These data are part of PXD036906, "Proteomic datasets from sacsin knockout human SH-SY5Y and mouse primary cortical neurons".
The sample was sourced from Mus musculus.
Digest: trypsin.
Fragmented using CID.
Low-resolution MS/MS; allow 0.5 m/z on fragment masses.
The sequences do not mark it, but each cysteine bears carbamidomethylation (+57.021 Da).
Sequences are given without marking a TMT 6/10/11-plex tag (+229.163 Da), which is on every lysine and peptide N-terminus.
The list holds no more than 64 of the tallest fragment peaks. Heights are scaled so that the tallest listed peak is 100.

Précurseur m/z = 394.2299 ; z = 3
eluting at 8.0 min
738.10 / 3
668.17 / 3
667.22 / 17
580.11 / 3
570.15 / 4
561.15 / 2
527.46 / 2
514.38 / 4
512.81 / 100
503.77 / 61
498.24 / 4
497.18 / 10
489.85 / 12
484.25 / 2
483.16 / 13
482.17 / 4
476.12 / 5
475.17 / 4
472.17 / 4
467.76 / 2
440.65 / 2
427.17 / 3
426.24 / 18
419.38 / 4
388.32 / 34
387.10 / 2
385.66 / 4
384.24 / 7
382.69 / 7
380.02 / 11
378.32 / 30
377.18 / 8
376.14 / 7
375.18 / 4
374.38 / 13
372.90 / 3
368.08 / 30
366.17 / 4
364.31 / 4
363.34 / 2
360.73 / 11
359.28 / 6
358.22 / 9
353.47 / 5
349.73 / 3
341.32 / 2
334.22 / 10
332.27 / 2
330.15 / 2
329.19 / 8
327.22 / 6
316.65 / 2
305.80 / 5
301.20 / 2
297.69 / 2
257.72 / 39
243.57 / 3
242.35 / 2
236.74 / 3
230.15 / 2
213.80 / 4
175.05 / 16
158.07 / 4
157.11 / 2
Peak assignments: 175.05: y(1) +R | 329.19: y(3) +PG | 426.24: y(4) +P | 483.16: y(5) +G | 667.22: y(7) +PS | 334.22: y(7)^2 | 301.20: b(1) +A | 358.22: b(2) +G | 514.38: b(3) +R | 257.72: b(3)^2 | 349.73: b(5)^2 +PS | 378.32: b(6)^2 +G | 503.77: b(9)^2 +PPG | 157.11: y(1)-H2O | 158.07: y(1)-NH3 | 497.18: b(3)-NH3 | 388.32: precursor-H2O^3 | 427.17: y(4) M+1 | 484.25: y(5) M+1 | 498.24: b(3)-NH3 M+1 | 668.17: y(7) M+1
Candidate peptides:
1. AGRPSGPPGR | confident, 99%
PTMs: only the fixed ones
Monoisotopic mass: 1179.6675 Da
Error: +0.3 ppm
Explained intensity: 48%
Protein match: Protein Shroom2 (Shroom2, A2ALU4)
Location: 409-418
Organism: Mus musculus
Measured neutral mass: 1179.668 Da
Order not fixed by the main ion series: P4-S5, P8-G9